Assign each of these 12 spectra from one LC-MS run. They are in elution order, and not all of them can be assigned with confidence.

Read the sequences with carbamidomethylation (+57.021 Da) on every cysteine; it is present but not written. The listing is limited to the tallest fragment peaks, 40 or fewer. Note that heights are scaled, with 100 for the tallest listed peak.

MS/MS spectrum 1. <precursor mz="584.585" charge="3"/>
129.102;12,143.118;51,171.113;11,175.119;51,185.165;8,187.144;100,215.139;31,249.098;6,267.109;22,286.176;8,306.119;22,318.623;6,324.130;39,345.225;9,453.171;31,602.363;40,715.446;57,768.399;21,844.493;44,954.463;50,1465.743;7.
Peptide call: unidentified
Observed mass: 1750.733 Da

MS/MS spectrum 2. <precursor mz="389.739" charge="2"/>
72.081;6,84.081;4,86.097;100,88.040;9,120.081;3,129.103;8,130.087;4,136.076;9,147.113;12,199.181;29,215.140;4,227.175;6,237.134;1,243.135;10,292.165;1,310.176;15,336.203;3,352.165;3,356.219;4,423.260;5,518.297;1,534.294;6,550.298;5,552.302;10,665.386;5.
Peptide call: none found
Observed mass: 777.463 Da

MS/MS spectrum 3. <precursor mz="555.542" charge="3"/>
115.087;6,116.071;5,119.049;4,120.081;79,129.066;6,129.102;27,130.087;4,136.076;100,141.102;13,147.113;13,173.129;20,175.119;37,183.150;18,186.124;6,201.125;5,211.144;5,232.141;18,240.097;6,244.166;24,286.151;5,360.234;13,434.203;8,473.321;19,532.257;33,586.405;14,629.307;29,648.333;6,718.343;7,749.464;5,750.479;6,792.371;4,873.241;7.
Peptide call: not identified
Observed mass: 1663.604 Da

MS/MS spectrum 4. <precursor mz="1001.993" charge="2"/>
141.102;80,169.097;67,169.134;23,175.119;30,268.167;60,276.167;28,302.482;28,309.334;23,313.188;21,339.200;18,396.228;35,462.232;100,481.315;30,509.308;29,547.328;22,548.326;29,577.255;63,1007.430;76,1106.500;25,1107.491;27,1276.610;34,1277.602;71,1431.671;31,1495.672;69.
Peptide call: not identified
Observed mass: 2001.971 Da

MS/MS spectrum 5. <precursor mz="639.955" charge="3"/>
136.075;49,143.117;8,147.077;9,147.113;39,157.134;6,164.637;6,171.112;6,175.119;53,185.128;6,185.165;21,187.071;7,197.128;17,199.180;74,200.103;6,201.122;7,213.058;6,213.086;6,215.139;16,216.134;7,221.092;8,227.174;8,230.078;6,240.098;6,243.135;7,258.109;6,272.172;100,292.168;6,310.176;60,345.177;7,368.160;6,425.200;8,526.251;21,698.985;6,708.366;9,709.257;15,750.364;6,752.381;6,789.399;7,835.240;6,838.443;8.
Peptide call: no reliable match
Observed mass: 1916.843 Da

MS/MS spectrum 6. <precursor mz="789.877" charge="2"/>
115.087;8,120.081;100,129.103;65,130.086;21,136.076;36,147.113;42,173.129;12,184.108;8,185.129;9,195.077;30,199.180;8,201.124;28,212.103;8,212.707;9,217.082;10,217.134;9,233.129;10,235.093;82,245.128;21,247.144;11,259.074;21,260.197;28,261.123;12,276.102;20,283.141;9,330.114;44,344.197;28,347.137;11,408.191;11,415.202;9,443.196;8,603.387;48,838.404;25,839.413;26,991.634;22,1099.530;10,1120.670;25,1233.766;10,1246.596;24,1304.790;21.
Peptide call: unidentified
Observed mass: 1577.739 Da

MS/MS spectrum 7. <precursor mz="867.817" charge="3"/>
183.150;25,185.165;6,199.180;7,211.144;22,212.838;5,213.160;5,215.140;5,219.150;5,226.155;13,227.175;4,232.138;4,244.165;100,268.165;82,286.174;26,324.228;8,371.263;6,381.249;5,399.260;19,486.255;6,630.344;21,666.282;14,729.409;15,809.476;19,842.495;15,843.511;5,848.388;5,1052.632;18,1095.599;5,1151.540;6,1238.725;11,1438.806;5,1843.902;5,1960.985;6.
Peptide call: no reliable match
Observed mass: 2600.429 Da

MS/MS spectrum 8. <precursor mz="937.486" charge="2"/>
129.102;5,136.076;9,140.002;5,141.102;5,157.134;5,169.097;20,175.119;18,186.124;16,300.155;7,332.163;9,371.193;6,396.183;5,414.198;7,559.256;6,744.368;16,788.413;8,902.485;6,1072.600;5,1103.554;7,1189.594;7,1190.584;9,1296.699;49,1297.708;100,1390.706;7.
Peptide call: TGSPAYPGAAVLGVEAAWR via the M+1 peak
Reliability: outside chance, 35%
Lower-ranked matches: -
Observed mass: 1872.957 Da (M+1 peak)
Fragment matches:
  1297.708 y13 13C
  1296.699 y13
  175.119 y1
  332.163 int PAY
  136.076 immonium Y
  788.413 y7
  300.155 int VEA
  414.198 b5
  371.193 int VEAA
  559.256 b6-H2O
  396.183 b5-H2O

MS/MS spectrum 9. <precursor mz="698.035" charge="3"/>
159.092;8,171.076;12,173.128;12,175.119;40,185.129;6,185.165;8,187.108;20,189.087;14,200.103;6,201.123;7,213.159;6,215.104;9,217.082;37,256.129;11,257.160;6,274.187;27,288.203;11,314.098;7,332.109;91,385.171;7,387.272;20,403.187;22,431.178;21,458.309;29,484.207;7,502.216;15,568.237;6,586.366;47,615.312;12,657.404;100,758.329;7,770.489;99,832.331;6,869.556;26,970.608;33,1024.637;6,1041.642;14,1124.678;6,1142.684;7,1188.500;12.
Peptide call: GADVRTYAGGSAIDTAQLAVR
Reliability: favoured, 80%
Lower-ranked matches: -
Observed mass: 2091.083 Da
Fragment matches:
  657.404 y6
  586.366 y5
  175.119 y1
  458.309 y4
  274.187 y2
  257.160 y2-NH3

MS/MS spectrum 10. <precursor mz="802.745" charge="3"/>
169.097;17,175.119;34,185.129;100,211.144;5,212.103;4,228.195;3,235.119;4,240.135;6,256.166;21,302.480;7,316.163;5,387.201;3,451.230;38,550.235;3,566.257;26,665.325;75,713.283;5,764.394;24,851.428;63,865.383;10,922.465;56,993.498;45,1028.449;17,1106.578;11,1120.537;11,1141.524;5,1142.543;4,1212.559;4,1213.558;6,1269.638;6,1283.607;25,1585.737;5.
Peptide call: not identified
Observed mass: 2405.213 Da

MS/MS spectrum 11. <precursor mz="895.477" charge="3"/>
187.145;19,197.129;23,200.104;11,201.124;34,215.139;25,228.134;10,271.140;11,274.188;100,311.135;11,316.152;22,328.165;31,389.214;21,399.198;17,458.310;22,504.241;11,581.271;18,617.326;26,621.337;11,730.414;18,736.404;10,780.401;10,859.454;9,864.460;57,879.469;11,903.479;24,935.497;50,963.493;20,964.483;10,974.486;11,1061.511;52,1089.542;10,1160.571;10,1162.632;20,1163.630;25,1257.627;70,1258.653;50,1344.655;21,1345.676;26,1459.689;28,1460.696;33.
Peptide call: no peptide assigned
Observed mass: 2683.409 Da

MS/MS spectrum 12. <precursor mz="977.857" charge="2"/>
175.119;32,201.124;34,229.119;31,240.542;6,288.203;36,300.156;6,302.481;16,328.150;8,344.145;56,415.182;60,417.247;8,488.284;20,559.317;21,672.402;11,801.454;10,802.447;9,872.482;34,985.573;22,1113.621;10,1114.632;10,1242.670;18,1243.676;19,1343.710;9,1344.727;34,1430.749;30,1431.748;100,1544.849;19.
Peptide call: not identified
Observed mass: 1953.699 Da

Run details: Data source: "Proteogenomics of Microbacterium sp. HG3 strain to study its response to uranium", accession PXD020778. The sample under study is from Microbacterium sp. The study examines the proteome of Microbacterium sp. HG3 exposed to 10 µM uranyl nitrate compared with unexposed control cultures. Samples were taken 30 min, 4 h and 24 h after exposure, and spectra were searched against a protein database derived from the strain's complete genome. Sample conditions: strain: HG3. Protease: trypsin. Measurements were performed with Q Exactive HF as the instrument.